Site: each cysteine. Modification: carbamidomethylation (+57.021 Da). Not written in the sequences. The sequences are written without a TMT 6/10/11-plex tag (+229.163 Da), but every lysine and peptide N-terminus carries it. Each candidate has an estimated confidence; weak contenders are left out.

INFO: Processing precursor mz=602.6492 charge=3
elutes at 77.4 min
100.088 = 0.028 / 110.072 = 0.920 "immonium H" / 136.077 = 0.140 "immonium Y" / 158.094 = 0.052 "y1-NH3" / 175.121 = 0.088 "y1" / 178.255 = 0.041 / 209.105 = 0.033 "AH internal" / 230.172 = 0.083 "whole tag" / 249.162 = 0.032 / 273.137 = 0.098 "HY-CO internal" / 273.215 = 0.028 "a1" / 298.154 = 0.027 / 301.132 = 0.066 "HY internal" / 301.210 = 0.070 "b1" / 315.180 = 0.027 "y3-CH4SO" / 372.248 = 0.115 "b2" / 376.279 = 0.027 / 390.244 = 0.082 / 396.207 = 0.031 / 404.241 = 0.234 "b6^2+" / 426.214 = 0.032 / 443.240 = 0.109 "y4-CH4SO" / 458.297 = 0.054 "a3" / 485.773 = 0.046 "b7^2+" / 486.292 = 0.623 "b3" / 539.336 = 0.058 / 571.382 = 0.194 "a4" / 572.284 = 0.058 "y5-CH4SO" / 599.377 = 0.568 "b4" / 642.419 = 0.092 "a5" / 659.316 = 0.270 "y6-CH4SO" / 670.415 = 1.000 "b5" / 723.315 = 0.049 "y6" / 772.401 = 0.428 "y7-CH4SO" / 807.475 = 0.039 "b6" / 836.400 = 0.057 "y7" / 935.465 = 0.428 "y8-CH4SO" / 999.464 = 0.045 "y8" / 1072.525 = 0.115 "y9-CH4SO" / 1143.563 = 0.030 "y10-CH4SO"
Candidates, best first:
1. AANLAHYLSEQGM(+15.99)R (99%)
Mods: oxidation on M13 | Bond coverage: 9 of 13 | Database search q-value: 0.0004 | Source protein: Cobyrinic acid ac-diamide synthase (Dhaf_2799, B8FXA4) | Protein's organism: Desulfitobacterium hafniense | Precursor neutral mass: 1804.926 Da

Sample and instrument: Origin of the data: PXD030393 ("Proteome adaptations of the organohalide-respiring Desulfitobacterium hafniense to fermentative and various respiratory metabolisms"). Sample: Desulfitobacterium hafniense DCB-2. Conditions of this sample: strain: DCB-2; material: cells; extract: OFF-Gel peptide fraction; fraction: 09. The protein sample was treated with trypsin for digestion. Which instrument and fragmentation? Orbitrap Fusion Lumos and HCD.